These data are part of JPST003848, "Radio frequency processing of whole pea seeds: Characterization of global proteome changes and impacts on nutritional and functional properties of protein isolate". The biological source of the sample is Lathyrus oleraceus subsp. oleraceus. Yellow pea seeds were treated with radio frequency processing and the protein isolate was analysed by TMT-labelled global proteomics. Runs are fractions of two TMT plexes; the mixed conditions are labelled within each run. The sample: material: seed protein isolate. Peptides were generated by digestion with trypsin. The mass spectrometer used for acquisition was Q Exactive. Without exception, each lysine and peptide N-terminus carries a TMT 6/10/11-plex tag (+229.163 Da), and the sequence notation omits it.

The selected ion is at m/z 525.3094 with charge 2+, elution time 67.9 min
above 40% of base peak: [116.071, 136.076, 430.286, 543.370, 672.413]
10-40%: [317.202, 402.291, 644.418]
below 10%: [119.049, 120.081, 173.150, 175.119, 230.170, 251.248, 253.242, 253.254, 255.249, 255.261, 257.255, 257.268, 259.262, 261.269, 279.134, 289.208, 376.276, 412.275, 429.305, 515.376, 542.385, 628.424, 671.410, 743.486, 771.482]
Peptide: SLIEVYP
Match confidence: firm, 99%
Modifications: only the fixed ones | Elemental formula: C47[13C]4H81N8[15N]O14 | Monoisotopic mass: 1048.6008 Da | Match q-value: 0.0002 | Precursor neutral mass: 1048.604 Da | Residues whose order the peaks leave open: none
Annotation: 116.07 (y1) | 279.13 (y2) | 317.20 (b1) | 430.29 (b2) | 543.37 (b3) | 672.41 (b4) | 771.48 (b5) | 412.28 (b2-H2O) | 289.21 (a1) | 402.29 (a2) | 515.38 (a3) | 644.42 (a4) | 743.49 (a5) | 136.08 (immonium Y) | 230.17 (tag ion)